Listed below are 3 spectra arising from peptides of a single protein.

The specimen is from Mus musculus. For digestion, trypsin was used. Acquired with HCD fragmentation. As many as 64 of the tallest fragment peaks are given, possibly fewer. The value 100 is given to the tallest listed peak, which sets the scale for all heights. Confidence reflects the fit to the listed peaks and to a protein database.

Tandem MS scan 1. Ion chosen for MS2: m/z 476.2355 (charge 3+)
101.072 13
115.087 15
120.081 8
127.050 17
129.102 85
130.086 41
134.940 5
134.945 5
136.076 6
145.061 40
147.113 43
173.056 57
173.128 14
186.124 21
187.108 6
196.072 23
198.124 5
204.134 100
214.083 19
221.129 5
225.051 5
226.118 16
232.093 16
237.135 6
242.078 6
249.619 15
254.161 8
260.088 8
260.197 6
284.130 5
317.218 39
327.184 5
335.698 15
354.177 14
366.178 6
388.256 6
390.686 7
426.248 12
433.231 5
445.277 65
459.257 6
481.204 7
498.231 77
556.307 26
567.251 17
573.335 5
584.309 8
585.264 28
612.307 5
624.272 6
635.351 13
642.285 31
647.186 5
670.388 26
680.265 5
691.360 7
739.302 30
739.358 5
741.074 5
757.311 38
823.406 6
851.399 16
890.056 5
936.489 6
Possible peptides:
1. DGSPREDPQGALGK - 0.99
Assignments:
101.072 13 Imm-Q
115.087 15 n/a
120.081 8 n/a
127.050 17 n/a
129.102 85 y_1-H2O
130.086 41 y_1-NH3
134.940 5 n/a
134.945 5 n/a
136.076 6 n/a
145.061 40 a_2
147.113 43 y_1
173.056 57 b_2
173.128 14 n/a
186.124 21 y_2-H2O
187.108 6 y_2-NH3
196.072 23 n/a
198.124 5 internal PQ-CO
204.134 100 y_2
214.083 19 n/a
221.129 5 n/a
225.051 5 n/a
226.118 16 internal PQ
232.093 16 a_3
237.135 6 n/a
242.078 6 b_3-H2O
249.619 15 n/a
254.161 8 internal PR
260.088 8 b_3
260.197 6 n/a
284.130 5 n/a
317.218 39 y_3
327.184 5 y_7-NH3 2+
335.698 15 y_7 2+
354.177 14 internal PQGA
366.178 6 n/a
388.256 6 y_4
390.686 7 n/a
426.248 12 n/a
433.231 5 n/a
445.277 65 y_5
459.257 6 n/a
481.204 7 n/a
498.231 77 internal PRED
556.307 26 y_6-NH3
567.251 17 n/a
573.335 5 y_6
584.309 8 y_11 2+
585.264 28 n/a
612.307 5 n/a
624.272 6 b_6-H2O
635.351 13 n/a
642.285 31 b_6
647.186 5 n/a
670.388 26 y_7
680.265 5 n/a
691.360 7 n/a
739.302 30 b_7-H2O
739.358 5 n/a
741.074 5 n/a
757.311 38 b_7
823.406 6 n/a
851.399 16 n/a
890.056 5 n/a
936.489 6 n/a

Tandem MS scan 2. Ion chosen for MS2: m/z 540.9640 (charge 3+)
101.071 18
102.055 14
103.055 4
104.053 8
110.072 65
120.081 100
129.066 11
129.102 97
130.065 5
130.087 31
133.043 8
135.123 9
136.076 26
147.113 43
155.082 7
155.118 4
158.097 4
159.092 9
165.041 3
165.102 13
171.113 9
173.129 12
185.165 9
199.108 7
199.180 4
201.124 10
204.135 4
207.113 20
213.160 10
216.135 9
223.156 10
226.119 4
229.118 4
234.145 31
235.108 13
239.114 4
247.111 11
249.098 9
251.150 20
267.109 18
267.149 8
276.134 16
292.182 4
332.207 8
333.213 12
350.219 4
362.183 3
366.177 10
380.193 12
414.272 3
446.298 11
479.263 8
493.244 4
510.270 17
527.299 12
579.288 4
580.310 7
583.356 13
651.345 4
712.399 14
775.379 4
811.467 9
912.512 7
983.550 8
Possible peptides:
1. KSFFQATVEHLVSK - 0.99
Assignments:
101.071 18 Imm-Q
102.055 14 Imm-E
103.055 4 n/a
104.053 8 n/a
110.072 65 Imm-H
120.081 100 Imm-F
129.066 11 n/a
129.102 97 y_1-H2O
130.065 5 n/a
130.087 31 y_1-NH3
133.043 8 n/a
135.123 9 n/a
136.076 26 n/a
147.113 43 y_1
155.082 7 n/a
155.118 4 n/a
158.097 4 n/a
159.092 9 n/a
165.041 3 n/a
165.102 13 n/a
171.113 9 n/a
173.129 12 internal TV-CO
185.165 9 internal LV-CO
199.108 7 b_2-NH3
199.180 4 n/a
201.124 10 internal TV
204.135 4 n/a
207.113 20 internal SF-CO
213.160 10 internal LV
216.135 9 b_2
223.156 10 internal HL-CO
226.119 4 n/a
229.118 4 internal VE
234.145 31 y_2
235.108 13 internal SF
239.114 4 internal EH-CO
247.111 11 n/a
249.098 9 internal EH-H2O
251.150 20 internal HL
267.109 18 internal EH
267.149 8 n/a
276.134 16 internal FQ
292.182 4 y_5 2+
332.207 8 n/a
333.213 12 y_3
350.219 4 internal HLV
362.183 3 internal EHL-H2O
366.177 10 internal VEH
380.193 12 internal EHL
414.272 3 n/a
446.298 11 y_4
479.263 8 internal VEHL
493.244 4 b_4-NH3
510.270 17 b_4
527.299 12 n/a
579.288 4 b_10-H2O 2+
580.310 7 n/a
583.356 13 y_5
651.345 4 n/a
712.399 14 y_6
775.379 4 n/a
811.467 9 y_7
912.512 7 y_8
983.550 8 y_9

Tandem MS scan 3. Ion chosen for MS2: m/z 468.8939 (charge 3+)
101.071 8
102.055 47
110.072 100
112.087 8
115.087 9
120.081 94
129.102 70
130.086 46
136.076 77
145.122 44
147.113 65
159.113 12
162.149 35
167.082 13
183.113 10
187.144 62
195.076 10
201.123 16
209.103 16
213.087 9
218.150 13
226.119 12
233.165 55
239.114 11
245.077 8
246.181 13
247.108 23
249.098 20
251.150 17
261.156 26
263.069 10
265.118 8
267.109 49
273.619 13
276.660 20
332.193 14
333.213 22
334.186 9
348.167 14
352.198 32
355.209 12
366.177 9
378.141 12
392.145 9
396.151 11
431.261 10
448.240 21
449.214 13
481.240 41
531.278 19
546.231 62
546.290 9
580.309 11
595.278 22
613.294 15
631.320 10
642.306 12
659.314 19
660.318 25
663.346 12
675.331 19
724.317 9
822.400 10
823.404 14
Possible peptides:
1. TIHEVTEM[Oxidation]DSVK - 0.99
Assignments:
101.071 8 n/a
102.055 47 Imm-E
110.072 100 Imm-H
112.087 8 n/a
115.087 9 n/a
120.081 94 n/a
129.102 70 y_1-H2O
130.086 46 y_1-NH3
136.076 77 n/a
145.122 44 n/a
147.113 65 y_1
159.113 12 n/a
162.149 35 n/a
167.082 13 n/a
183.113 10 n/a
187.144 62 a_2
195.076 10 n/a
201.123 16 n/a
209.103 16 n/a
213.087 9 n/a
218.150 13 n/a
226.119 12 n/a
233.165 55 n/a
239.114 11 n/a
245.077 8 n/a
246.181 13 y_2
247.108 23 n/a
249.098 20 n/a
251.150 17 n/a
261.156 26 n/a
263.069 10 n/a
265.118 8 n/a
267.109 49 n/a
273.619 13 n/a
276.660 20 n/a
332.193 14 n/a
333.213 22 y_3
334.186 9 b_3-H2O
348.167 14 internal HEV-H2O
352.198 32 b_3
355.209 12 n/a
366.177 9 internal HEV
378.141 12 n/a
392.145 9 n/a
396.151 11 n/a
431.261 10 n/a
448.240 21 y_4
449.214 13 n/a
481.240 41 b_4
531.278 19 y_5-CH4SO
546.231 62 n/a
546.290 9 n/a
580.309 11 b_5
595.278 22 y_5
613.294 15 n/a
631.320 10 n/a
642.306 12 n/a
659.314 19 n/a
660.318 25 y_6-CH4SO
663.346 12 b_6-H2O
675.331 19 n/a
724.317 9 y_6
822.400 10 n/a
823.404 14 n/a
Probable second peptide in the scan: LFEDVANK/2 at m/z 468.25, with 261.156 -> y_2 | 332.193 -> y_3 | 431.261 -> y_4 | 546.290 -> y_5 | 675.331 -> b_6 | 822.400 -> y_7

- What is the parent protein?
  Epiplakin (Eppk1, Q8R0W0).